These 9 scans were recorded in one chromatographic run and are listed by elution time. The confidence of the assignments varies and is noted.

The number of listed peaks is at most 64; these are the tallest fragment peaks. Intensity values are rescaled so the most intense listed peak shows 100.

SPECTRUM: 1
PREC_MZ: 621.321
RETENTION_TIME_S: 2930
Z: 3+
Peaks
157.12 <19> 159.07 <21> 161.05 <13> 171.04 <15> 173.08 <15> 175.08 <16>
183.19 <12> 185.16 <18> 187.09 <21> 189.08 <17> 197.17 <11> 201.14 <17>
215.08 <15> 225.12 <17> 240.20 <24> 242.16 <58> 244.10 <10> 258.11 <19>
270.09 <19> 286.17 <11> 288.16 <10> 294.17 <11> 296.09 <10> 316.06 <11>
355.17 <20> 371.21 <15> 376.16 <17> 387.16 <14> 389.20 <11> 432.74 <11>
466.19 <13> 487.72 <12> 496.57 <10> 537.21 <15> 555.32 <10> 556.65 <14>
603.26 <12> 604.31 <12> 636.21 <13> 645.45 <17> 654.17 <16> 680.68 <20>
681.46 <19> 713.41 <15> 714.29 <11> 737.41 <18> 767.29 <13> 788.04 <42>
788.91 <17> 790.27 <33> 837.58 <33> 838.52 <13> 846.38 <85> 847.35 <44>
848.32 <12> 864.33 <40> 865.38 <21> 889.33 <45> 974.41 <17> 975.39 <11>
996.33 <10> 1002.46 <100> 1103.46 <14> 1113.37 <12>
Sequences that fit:
  STVTLAWE(-18.01)KPLYDGGSR (0.80)
  STVTLAWEKPLYD(-18.01)GGSR (0.05)
Measured neutral mass: 1860.941 Da
Fragment annotation, taking the likeliest candidate: y1-H2O = 157.12 | imm. W = 159.07 | a2 = 161.05 | b2-H2O = 171.04 | y1 = 175.08 | b2 = 189.08 | y2-H2O = 244.10 | b3-H2O = 270.09 | b3 = 288.16 | b4-H2O = 371.21 | y4 = 376.16 | b4 = 389.20 | y8(2+) = 432.74 | b6-H2O = 555.32 | y11(2+) = 645.45 | y6 = 654.17 | y13(2+) = 737.41 | y7 = 767.29 | y14(2+) = 788.04 | y15(2+) = 837.58 | y8 = 864.33 | y8 M+1 = 865.38 | y10 = 1103.46

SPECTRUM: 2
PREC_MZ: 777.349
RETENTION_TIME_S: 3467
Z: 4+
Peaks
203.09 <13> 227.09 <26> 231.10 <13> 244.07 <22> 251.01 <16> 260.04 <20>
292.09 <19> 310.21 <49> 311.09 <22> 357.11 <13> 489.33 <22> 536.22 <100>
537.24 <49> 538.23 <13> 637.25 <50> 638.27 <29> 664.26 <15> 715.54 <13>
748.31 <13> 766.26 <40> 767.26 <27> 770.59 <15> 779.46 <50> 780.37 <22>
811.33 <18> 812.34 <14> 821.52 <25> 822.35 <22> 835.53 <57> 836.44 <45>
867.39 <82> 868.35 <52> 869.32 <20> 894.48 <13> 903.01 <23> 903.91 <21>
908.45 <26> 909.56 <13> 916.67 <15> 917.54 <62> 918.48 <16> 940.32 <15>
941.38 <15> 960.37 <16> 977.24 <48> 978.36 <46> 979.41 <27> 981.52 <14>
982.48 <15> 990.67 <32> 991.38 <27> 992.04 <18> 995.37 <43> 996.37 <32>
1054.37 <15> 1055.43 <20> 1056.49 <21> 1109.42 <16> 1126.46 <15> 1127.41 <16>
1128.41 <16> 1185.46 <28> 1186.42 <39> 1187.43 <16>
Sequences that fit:
  KYQEDFEN(+0.98)MKDQIYFMQTETPEYK (0.60)
  KYQEDFENMKDQ(+0.98)IYFMQTETPEYK (0.20)
  KYQ(+0.98)EDFENMKDQIYFMQTETPEYK (0.05)
Measured neutral mass: 3105.367 Da
Fragment annotation, taking the likeliest candidate: b2 = 292.09 | y2 = 310.21 | y4 = 536.22 | y5 = 637.25 | b5 = 664.26 | b11(2+) = 715.54 | y6-H2O = 748.31 | y6 = 766.26 | b12(2+) = 779.46 | b6 = 811.33 | y7 = 867.39 | y7 M+1 = 868.35 | b14-H2O(2+) = 908.45 | b14(2+) = 917.54 | b7 = 940.32 | b15(2+) = 990.67 | y8 = 995.37 | y8 M+1 = 996.37 | b8 = 1055.43 | b16(2+) = 1056.49 | y9-NH3 = 1109.42 | y9 = 1126.46 | b9 = 1186.42 | b9 M+1 = 1187.43

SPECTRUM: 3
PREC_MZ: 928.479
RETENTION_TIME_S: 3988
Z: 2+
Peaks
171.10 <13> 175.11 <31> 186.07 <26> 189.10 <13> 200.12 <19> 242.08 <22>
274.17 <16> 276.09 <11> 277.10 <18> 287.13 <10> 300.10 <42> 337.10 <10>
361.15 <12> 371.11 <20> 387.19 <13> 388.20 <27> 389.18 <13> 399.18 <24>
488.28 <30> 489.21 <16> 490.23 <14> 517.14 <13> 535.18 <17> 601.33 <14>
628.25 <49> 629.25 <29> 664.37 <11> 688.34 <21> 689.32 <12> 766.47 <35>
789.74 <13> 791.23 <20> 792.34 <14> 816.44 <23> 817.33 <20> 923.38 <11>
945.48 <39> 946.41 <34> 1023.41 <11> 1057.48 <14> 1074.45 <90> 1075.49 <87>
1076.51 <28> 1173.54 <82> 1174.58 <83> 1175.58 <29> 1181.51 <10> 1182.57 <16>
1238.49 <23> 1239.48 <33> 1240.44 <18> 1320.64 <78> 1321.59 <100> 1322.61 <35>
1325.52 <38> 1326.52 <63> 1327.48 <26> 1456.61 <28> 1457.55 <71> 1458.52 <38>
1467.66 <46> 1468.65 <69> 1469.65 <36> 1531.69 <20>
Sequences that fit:
  TSAQFFVEEQSITIVR at M+1 (0.55)
  TSAQFFVEEQ(+0.98)SITIVR (0.25)
Measured neutral mass: 1854.943 Da (M+1 peak)
Fragment annotation, taking the likeliest candidate: b2-H2O = 171.10 | y1 = 175.11 | b2 = 189.10 | b3-H2O = 242.08 | y2 = 274.17 | b4-NH3 = 371.11 | y3 = 387.19 | b4 = 388.20 | y4 = 488.28 | b5-H2O = 517.14 | b5 = 535.18 | y5 = 601.33 | b6-H2O = 664.37 | y6 = 688.34 | y6 M+1 = 689.32 | y7 = 816.44 | y8 = 945.48 | y9-NH3 = 1057.48 | y9 = 1074.45 | y10 = 1173.54 | y11 = 1320.64 | y12 = 1467.66 | b13 = 1468.65 | b13 M+1 = 1469.65

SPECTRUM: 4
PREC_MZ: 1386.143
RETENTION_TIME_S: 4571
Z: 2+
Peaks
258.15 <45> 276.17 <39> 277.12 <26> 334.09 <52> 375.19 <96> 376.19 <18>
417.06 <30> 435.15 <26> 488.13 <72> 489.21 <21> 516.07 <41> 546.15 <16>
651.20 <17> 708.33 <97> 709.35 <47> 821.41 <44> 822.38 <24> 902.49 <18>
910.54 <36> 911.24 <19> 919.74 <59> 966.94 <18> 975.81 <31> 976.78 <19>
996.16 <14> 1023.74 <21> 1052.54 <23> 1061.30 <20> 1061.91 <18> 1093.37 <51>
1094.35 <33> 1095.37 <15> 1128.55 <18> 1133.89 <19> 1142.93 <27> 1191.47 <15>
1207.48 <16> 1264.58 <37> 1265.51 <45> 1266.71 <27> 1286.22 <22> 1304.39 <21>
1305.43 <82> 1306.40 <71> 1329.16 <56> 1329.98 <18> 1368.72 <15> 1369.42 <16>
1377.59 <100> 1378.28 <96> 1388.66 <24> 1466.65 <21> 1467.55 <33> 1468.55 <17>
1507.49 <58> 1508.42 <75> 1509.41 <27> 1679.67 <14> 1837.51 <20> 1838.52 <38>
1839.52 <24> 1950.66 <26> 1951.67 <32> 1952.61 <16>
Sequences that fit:
  DSMTVCWNRPDSDGGSEIIGYIVEK (0.99)
Molecular formula: C118H183N31O42S2
Measured neutral mass: 2770.271 Da
Fragment annotation: y2 = 276.17 | b3 = 334.09 | y3 = 375.19 | y3 M+1 = 376.19 | b4-H2O = 417.06 | b4 = 435.15 | y4 = 488.13 | y4 M+1 = 489.21 | b5-H2O = 516.07 | y5 = 651.20 | y6 = 708.33 | y6 M+1 = 709.35 | y7 = 821.41 | y7 M+1 = 822.38 | b18(2+) = 975.81 | b9 = 1093.37 | b9 M+1 = 1094.35 | y11 = 1207.48 | y12 = 1264.58 | b11 = 1305.43 | b11 M+1 = 1306.40 | y14 = 1466.65 | b13 = 1507.49 | b17 = 1837.51 | b18 = 1950.66 | b18 M+1 = 1951.67

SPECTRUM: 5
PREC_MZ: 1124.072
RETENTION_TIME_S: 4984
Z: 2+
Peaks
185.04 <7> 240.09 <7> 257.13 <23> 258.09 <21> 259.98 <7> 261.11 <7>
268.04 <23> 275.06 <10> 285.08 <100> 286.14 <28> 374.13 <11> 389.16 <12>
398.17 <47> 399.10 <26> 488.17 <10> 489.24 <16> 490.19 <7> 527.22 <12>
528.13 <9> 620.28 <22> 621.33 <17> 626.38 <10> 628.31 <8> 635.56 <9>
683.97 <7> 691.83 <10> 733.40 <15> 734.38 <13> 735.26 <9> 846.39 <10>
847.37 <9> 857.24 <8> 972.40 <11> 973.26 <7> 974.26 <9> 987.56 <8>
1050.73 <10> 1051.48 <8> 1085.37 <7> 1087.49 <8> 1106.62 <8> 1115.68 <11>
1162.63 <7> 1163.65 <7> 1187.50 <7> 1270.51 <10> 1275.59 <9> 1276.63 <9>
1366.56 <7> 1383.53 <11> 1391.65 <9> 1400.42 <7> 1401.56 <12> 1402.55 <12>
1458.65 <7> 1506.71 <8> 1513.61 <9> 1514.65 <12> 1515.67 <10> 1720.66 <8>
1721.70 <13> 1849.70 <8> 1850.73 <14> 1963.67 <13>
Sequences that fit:
  FHIENTDDLTTLIIMDVQK at M+1 (0.30)
Measured neutral mass: 2246.129 Da (M+1 peak)
Fragment annotation: a2 or y2-H2O = 257.13 | b2-NH3 = 268.04 | y2 = 275.06 | b2 = 285.08 | y3 = 374.13 | b3 = 398.17 | y4 = 489.24 | b4 = 527.22 | y5 = 620.28 | y6 = 733.40 | y7 = 846.39 | b7 = 857.24 | b8 = 972.40 | b8 M+1 = 973.26 | b9 = 1085.37 | b11-NH3 = 1270.51 | b12-NH3 = 1383.53 | b13 = 1513.61

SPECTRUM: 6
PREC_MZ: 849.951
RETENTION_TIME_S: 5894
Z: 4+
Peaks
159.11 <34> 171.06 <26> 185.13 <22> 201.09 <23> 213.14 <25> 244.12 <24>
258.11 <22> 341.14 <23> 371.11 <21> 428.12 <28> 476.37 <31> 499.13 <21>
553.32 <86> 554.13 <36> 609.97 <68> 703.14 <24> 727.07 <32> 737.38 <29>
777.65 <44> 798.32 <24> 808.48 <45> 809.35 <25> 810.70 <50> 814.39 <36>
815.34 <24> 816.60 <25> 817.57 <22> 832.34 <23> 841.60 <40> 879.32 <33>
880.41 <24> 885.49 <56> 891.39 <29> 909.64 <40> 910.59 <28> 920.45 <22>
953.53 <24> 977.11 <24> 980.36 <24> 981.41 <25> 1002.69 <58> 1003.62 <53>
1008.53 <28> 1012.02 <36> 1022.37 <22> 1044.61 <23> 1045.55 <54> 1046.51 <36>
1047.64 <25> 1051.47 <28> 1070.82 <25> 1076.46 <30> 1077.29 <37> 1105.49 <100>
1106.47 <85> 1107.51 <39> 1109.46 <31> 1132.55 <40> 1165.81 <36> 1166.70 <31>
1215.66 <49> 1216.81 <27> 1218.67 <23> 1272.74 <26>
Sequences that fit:
  GLSD(-18.01)GEWQLVLNVWGKVEADIPGHGQEVLIR (0.60)
  GLSDGE(-18.01)WQLVLNVWGKVEADIPGHGQEVLIR (0.20)
  GLS(-18.01)DGEWQLVLNVWGKVEADIPGHGQEVLIR (0.05)
Measured neutral mass: 3395.775 Da
Fragment annotation, taking the likeliest candidate: imm. W = 159.11 | b2 = 171.06 | y3(2+) = 201.09 | b3 = 258.11 | b8(2+) = 428.12 | y8(2+) = 476.37 | y10(2+) = 553.32 | y11(2+) = 609.97 | y13(2+) = 703.14 | b7 = 727.07 | y21(3+) = 777.65 | y22(3+) = 810.70 | y7 = 814.39 | y7 M+1 = 815.34 | y17(2+) = 909.64 | y18(2+) = 1002.69 | y9 = 1008.53 | y29(3+) = 1076.46 | y10 = 1105.49 | y10 M+1 = 1106.47 | y20(2+) = 1109.46 | y21(2+) = 1165.81 | y22(2+) = 1215.66 | y11 = 1218.67

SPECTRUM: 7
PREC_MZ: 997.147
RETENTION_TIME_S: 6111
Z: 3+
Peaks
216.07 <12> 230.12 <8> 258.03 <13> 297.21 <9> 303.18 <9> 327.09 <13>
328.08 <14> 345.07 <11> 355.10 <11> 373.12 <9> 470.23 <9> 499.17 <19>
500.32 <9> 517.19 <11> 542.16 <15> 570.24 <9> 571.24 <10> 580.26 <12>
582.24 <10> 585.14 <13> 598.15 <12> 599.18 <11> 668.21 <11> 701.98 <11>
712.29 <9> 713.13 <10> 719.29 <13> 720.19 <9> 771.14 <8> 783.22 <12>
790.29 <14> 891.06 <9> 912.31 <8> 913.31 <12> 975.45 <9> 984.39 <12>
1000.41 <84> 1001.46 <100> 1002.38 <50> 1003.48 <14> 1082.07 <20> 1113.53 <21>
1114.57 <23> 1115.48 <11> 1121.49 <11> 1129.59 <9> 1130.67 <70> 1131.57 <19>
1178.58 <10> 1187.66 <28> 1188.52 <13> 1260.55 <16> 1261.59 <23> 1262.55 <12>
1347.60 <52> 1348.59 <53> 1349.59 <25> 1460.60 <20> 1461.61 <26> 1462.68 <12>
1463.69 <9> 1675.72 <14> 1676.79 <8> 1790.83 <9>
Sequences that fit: none found
Measured neutral mass: 2988.419 Da

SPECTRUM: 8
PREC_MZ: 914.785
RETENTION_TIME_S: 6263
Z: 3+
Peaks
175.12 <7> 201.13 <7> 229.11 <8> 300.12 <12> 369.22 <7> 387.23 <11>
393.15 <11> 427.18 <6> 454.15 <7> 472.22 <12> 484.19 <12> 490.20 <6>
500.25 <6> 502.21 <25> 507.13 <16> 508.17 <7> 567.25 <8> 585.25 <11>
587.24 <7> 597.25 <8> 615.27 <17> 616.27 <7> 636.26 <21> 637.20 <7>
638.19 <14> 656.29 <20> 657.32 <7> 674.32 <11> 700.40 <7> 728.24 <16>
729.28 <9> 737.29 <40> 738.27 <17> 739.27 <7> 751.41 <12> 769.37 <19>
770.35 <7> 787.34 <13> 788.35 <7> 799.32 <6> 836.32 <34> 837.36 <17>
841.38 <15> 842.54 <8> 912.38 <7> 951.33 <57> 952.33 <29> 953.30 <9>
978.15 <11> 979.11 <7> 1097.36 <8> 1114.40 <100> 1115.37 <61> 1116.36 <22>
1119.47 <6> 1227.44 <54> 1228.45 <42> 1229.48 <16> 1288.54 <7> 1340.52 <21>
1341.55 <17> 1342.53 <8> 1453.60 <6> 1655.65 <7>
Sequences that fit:
  GTETTLALPMASDLLLYDVTENSMR at M+1 (0.90)
Molecular formula: C117H193N29O42S2
Measured neutral mass: 2741.333 Da (M+1 peak)
Fragment annotation: y1 = 175.12 | y6(2+) = 369.22 | y3 = 393.15 | b5-H2O = 472.22 | y4 = 507.13 | y4 M+1 = 508.17 | b6-H2O = 585.25 | b12(2+) = 587.24 | y5 = 636.26 | y5 M+1 = 637.20 | b7-H2O = 656.29 | b7-H2O M+1 = 657.32 | b7 = 674.32 | y6 = 737.29 | y6 M+1 = 738.27 | b8-H2O = 769.37 | b8-H2O M+1 = 770.35 | b8 = 787.34 | b8 M+1 = 788.35 | y7 = 836.32 | y7 M+1 = 837.36 | y8 = 951.33 | y8 M+1 = 952.33 | y17(2+) = 978.15 | y9-NH3 = 1097.36 | y9 = 1114.40 | y9 M+1 = 1115.37 | y10 = 1227.44 | y10 M+1 = 1228.45 | b13 = 1288.54 | y11 = 1340.52 | y11 M+1 = 1341.55 | y12 = 1453.60 | y14 = 1655.65

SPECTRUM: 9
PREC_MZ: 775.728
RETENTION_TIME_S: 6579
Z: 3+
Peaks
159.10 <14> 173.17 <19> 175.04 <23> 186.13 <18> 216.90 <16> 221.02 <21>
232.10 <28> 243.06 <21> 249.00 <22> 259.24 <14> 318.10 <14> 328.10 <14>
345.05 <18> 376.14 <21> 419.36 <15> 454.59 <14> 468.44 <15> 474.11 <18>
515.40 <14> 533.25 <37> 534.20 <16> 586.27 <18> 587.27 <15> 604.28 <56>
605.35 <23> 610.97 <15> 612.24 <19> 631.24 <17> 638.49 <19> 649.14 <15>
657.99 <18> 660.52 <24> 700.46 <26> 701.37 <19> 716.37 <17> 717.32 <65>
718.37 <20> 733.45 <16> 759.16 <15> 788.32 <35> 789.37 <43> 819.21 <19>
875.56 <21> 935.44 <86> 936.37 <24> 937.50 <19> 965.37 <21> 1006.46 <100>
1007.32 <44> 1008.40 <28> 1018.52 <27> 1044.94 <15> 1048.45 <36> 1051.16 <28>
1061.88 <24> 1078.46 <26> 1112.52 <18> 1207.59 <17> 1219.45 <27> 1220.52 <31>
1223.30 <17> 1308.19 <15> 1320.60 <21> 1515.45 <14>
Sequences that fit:
  TFSLANVGADENVAFALANMLR at M+1 (0.65)
  TFSLAN(+0.98)VGADENVAFALANMLR (0.10)
  TFSLANVGADEN(+0.98)VAFALANMLR (0.10)
Measured neutral mass: 2324.162 Da (M+1 peak)
Fragment annotation, taking the likeliest candidate: y1 = 175.04 | a2 = 221.02 | b2 = 249.00 | b3-H2O = 318.10 | y8(2+) = 468.44 | y4 = 533.25 | y4 M+1 = 534.20 | y5-H2O = 586.27 | y5 = 604.28 | y5 M+1 = 605.35 | b7-NH3 = 716.37 | y6 = 717.32 | y6 M+1 = 718.37 | b7 = 733.45 | y7 = 788.32 | y8 = 935.44 | y8 M+1 = 936.37 | y9 = 1006.46 | y9 M+1 = 1007.32 | y21(2+) = 1112.52 | b12 = 1219.45

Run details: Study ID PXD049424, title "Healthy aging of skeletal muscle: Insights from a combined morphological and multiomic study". This one is from Homo sapiens. Recorded for this sample: material: skeletal muscle biopsy; clinical group: healthy (no neuromuscular disorder); extract: whole tissue protein lysate, tryptic digest. Protease: trypsin. Acquisition: HCD on Orbitrap Fusion Lumos. MS2 resolution: low (0.5 m/z tolerance).